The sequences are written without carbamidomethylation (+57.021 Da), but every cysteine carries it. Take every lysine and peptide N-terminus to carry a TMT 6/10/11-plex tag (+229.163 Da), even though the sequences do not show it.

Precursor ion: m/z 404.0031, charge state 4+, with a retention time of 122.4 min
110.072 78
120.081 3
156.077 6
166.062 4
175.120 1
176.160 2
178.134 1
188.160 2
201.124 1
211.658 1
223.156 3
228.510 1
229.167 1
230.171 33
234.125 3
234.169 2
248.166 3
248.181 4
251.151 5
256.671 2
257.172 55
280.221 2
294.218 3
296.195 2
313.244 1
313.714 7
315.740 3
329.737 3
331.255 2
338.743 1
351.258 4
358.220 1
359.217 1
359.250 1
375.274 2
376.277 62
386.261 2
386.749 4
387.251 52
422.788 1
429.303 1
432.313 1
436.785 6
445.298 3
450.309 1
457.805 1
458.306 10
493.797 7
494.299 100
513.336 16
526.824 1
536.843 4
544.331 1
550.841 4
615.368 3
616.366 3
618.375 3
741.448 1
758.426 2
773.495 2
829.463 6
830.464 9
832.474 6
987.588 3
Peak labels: {"imm. H": 110.072, "internal-LH-CO": 223.156, "tag ion": 230.171, "internal-LH": 251.151, "y2++": 257.172, "b1++": 294.218, "y3++": 313.714, "b2++": 329.737, "y1-NH3": 359.250, "y1": 376.277, "b3++": 387.251, "b4++": 436.785, "b5++": 494.299, "y2": 513.336, "b6++": 550.841, "y4": 741.448, "b3": 773.495, "b5": 987.588}
Best hit: KADVDLHK (confidence 0.99)
Modifications: only the fixed ones
Elemental formula: C64[13C]12H128N15[15N]3O19
Error: -5.2 ppm
From protein: Small ribosomal subunit protein uS13A (RPS18A, P0CX55)
Stretches of unproven order: none

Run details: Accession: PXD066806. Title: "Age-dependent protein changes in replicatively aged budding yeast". The material is from Saccharomyces cerevisiae. Sample conditions: strain: BY4743 (diploid); material: isolated nuclei. Protease: trypsin. MS/MS acquired on Q Exactive.